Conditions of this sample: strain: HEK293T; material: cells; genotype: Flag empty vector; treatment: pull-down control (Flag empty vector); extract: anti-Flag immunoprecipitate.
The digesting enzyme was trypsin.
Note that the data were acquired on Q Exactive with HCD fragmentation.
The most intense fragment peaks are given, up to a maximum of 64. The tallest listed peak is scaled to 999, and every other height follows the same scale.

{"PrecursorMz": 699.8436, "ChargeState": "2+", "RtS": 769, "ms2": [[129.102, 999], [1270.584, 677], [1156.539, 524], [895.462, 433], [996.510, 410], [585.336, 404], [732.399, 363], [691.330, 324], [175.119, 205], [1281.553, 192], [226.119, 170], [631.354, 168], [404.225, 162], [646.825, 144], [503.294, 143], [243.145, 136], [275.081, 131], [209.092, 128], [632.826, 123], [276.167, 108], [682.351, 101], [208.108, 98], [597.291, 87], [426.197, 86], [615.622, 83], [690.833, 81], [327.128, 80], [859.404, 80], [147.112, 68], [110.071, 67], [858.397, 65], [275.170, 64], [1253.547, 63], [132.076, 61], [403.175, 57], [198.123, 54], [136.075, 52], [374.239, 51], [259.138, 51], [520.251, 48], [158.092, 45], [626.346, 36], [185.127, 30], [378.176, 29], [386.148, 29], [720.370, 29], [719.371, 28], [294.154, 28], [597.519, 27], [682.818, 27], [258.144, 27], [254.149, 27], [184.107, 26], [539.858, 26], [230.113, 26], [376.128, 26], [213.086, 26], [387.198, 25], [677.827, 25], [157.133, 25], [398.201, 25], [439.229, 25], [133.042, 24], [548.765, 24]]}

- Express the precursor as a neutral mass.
  1397.673 Da, the result of (m/z minus 1.00728) times 2.

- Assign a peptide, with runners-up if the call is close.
  KNC(+57.02)TYTQVQTR
Confidence: almost certain, 99%

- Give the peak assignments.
  y1: 175.119
y2: 276.167
y3: 404.225
y4: 503.294
y5: 631.354
y6: 732.399
y7: 895.462
y8: 996.510
y9: 1156.539
y10: 1270.584
b2: 243.145
b3: 403.175
y1-NH3: 158.092
y2-NH3: 259.138
y3-NH3: 387.198
y7-H2O^2+: 439.229
y10-NH3: 1253.547
b2-NH3: 226.119
b3-NH3: 386.148
precursor-H2O^2+: 690.833
precursor-NH3^2+: 691.330
TQ internal: 230.113
NC(+57.02) internal: 275.081
NC(+57.02)T internal: 376.128
imm(C(cam)): 133.042
imm(Y): 136.075